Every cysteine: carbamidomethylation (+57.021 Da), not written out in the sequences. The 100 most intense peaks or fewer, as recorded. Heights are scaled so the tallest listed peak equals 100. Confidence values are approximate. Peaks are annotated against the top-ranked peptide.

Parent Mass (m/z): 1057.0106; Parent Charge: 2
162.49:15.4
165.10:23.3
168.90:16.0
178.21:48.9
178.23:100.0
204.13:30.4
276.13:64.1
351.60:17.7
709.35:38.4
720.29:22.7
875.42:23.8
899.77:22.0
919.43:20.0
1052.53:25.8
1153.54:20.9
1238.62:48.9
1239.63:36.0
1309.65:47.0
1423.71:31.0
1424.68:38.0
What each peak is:
204.13: y2
709.35: y7
1052.53: y9
1238.62: y10
1309.65: y11
1423.71: y12
919.43: y15^2
276.13: b2
875.42: b7
1239.63: y10 13C
Best match: FQWDLNAWTK[GG]SAEAFGK (very likely, 90%)
Mass error: +0.1 ppm | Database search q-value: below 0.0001 | Source protein: Transcription intermediary factor 1-beta (TRIM28, Q13263) | Stretches of unproven order: F1-Q2, W3-L5, T9-K10, S11-F15, G16-K17

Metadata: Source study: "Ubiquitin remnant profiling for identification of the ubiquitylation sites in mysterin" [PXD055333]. Source organism: Homo sapiens. Sample conditions: strain: HEK293T; material: cells; genotype: mysterin RING finger and ATPase mutant (H4014N/K2426A/K2775A) overexpression; extract: K-ε-GG ubiquitin remnant peptide enrichment. The enzyme used for digestion was trypsin. Recorded with HCD fragmentation (instrument: Orbitrap Fusion Lumos).